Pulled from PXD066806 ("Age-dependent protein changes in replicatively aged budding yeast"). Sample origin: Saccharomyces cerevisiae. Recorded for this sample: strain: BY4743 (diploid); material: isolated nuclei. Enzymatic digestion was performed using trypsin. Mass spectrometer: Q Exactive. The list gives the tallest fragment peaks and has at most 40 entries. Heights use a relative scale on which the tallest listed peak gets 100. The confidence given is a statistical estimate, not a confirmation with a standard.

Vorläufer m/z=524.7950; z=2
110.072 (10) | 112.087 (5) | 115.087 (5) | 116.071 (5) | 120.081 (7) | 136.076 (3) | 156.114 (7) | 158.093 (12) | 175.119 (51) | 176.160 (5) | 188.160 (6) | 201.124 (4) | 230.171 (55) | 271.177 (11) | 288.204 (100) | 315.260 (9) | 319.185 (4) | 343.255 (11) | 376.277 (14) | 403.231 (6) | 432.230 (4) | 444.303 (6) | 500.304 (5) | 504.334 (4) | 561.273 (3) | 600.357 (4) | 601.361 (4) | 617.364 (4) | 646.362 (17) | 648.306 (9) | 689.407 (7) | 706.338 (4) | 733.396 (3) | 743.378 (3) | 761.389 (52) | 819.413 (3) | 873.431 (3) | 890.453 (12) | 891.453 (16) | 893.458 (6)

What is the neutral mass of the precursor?
Computed: 1047.575 Da. Method: (m/z − 1.00728) × 2.

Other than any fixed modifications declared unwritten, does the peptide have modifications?
Yes, record a TMT 6/10/11-plex tag on the N-terminus.

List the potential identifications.
[+229.1629]-LTSDDIR
Est. probability: 95%

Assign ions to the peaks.
112.087 = imm(R-NH3), 158.093 = y1-NH3, 175.119 = y1, 230.171 = intact tag, 271.177 = y2-NH3, 288.204 = y2, 315.260 = a1, 343.255 = b1, 403.231 = y3, 444.303 = b2, 646.362 = b4, 706.338 = y6, 733.396 = a5, 743.378 = b5-H2O, 761.389 = b5

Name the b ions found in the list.
b1, b2, b4 and b5.